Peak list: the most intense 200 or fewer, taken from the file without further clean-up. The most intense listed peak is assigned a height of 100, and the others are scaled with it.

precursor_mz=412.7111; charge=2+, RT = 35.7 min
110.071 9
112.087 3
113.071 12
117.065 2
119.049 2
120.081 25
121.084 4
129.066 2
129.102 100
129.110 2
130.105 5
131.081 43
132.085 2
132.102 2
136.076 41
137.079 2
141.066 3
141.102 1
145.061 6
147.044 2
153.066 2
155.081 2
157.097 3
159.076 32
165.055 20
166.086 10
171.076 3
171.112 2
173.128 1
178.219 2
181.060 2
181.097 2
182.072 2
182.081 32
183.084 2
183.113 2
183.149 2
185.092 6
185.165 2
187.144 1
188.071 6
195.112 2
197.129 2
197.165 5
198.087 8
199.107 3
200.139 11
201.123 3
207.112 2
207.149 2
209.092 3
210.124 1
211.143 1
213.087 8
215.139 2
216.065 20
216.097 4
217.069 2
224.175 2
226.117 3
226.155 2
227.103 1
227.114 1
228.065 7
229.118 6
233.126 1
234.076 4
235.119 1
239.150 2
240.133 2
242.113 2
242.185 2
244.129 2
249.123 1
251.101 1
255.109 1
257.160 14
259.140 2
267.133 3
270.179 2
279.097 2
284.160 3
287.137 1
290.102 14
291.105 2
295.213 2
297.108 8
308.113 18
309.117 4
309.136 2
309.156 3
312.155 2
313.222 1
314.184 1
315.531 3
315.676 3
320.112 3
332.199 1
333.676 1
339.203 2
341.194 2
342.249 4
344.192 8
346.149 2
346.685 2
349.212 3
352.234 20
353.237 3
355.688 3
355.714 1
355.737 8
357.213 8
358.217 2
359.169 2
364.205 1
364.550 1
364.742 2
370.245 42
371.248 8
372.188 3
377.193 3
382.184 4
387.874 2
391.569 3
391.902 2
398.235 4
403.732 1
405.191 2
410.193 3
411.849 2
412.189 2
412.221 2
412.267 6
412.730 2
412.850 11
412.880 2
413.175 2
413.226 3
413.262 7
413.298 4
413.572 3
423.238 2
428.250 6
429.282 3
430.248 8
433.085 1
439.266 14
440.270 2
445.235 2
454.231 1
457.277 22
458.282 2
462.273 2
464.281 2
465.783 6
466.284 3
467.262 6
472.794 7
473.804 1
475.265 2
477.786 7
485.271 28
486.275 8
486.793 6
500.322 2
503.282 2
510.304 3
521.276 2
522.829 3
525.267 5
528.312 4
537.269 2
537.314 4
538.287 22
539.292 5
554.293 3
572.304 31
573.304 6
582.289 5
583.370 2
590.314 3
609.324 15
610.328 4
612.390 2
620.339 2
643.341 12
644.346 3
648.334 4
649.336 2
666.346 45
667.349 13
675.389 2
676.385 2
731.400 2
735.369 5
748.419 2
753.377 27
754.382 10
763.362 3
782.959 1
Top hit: ASGAKLDY, 99%
Modifications: none
Theoretical neutral mass: 823.4076 Da
Mass error: +0.1 ppm
Cleavages seen: 7 of 7
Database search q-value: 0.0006
Organism: Homo sapiens
Observed mass: 823.408 Da
Residues whose order the peaks leave open: none
Ion assignments: 182.081 = y1 | 297.108 = y2 | 410.193 = y3 | 538.287 = y4 | 609.324 = y5 | 666.346 = y6 | 333.676 = y6^2 | 753.377 = y7 | 377.193 = y7^2 | 159.076 = b2 | 216.097 = b3 | 287.137 = b4 | 528.312 = b6 | 643.341 = b7 | 279.097 = y2-H2O | 648.334 = y6-H2O | 735.369 = y7-H2O | 141.066 = b2-H2O | 198.087 = b3-H2O | 510.304 = b6-H2O | 131.081 = a2 | 259.140 = a4 | 500.322 = a6 | 257.160 = int GAK | 313.222 = int AKL | 344.192 = int SGAK | 357.213 = int KLD | 370.245 = int GAKL | 428.250 = int AKLD | 136.076 = immonium Y | 132.085 = a2 13C | 137.079 = immonium Y 13C | 183.084 = y1 13C | 358.217 = int KLD 13C | 371.248 = int GAKL 13C | 539.292 = y4 13C | 610.328 = y5 13C | 644.346 = b7 13C | 649.336 = y6-H2O 13C | 667.349 = y6 13C | 754.382 = y7 13C

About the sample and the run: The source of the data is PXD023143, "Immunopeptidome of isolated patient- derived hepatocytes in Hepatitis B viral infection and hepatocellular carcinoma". The analysed material came from Homo sapiens. Experimental condition: extract: HLA-I bound peptides (immunoprecipitation). Data were acquired on peptides that had not been treated with a protease. The peptide ions were fragmented by HCD; the mass spectrometer was Orbitrap Fusion Lumos.